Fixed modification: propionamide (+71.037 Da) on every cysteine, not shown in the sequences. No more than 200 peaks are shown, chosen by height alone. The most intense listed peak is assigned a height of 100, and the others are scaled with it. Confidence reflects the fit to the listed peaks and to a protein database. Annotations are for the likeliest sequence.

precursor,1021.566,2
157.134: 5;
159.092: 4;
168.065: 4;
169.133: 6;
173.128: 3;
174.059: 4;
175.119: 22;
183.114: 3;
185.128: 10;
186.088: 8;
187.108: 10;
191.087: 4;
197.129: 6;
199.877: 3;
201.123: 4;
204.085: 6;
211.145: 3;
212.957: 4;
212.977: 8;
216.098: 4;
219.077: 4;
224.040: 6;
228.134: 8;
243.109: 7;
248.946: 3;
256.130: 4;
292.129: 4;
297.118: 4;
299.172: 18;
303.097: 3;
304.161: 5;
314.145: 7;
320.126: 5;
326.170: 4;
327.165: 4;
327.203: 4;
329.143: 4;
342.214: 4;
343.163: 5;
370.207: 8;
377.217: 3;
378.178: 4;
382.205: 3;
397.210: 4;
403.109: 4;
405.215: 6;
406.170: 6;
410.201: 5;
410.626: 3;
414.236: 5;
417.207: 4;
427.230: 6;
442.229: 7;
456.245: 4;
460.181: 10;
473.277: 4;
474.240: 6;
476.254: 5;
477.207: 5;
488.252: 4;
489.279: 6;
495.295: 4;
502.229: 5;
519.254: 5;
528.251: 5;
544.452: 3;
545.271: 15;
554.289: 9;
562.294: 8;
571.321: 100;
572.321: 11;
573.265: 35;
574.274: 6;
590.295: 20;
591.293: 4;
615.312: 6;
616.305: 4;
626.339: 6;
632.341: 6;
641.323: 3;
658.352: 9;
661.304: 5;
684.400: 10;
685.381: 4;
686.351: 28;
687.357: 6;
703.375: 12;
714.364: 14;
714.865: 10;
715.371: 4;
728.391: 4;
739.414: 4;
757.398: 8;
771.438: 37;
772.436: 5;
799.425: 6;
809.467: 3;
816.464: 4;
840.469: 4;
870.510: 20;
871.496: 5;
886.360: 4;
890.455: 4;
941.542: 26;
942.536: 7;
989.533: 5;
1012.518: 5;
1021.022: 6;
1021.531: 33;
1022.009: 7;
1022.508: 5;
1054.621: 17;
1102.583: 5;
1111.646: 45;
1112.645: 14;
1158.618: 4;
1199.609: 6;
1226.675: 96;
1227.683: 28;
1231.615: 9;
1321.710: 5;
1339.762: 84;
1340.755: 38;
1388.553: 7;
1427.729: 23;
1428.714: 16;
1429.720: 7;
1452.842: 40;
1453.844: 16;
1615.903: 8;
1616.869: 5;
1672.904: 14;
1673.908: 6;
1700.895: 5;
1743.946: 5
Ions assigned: [(175.119, "y1 +R"), (304.161, "y2 +E"), (571.321, "y5 +PGL"), (684.400, "y6 +I"), (771.438, "y7 +S"), (870.510, "y8 +V"), (941.542, "y9 +A"), (1054.621, "y10 +L"), (1111.646, "y11 +G"), (1226.675, "y12 +N[Deamidated]"), (1339.762, "y13 +L"), (1452.842, "y14 +I"), (1615.903, "y15 +Y"), (1672.904, "y16 +G"), (1743.946, "y17 +A"), (185.128, "b2 +AL"), (299.172, "b3 +N"), (370.207, "b4 +A"), (427.230, "b5 +G"), (590.295, "b6 +Y"), (703.375, "b7 +I"), (816.464, "b8 +L"), (554.289, "y5-NH3"), (410.201, "b5-NH3"), (573.265, "b6-NH3"), (686.351, "b7-NH3"), (799.425, "b8-NH3"), (157.134, "a2"), (342.214, "a4"), (562.294, "a6"), (173.128, "int(SI-CO)"), (183.114, "int(SI-H2O)"), (186.088, "int(NA)"), (187.108, "int(VS)"), (201.123, "int(SI)"), (211.145, "int(IP)"), (228.134, "int(LN)"), (243.109, "int(NAG)"), (292.129, "int(AGY)"), (397.210, "int(PGLE)"), (405.215, "int(AGYI)"), (406.170, "int(NAGY)"), (572.321, "y5 isotope"), (591.293, "b6 isotope"), (687.357, "b7-NH3 isotope"), (772.436, "y7 isotope"), (1112.645, "y11 isotope"), (1227.683, "y12 isotope"), (1340.755, "y13 isotope"), (1453.844, "y14 isotope"), (1673.908, "y16 isotope")]
Possible sequences:
1. ALNAGYILN[Deamidated]GLAVSIPGLER (99%)
Chemical formula: C92H152N24O28; Monoisotopic mass: 2041.1208 Da; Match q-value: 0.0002; From protein: Coatomer subunit gamma-1 (COPG1, P53620); Position in protein: 541-560; Organism: Bos taurus

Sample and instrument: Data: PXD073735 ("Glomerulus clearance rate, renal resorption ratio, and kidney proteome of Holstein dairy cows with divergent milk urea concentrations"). The sample is from Bos taurus. Experimental condition: strain: German Holstein; material: kidney cortex and medulla; medium: total mixed ration, 15% crude protein. enzyme=trypsin. Spectrometer: Q Exactive HF.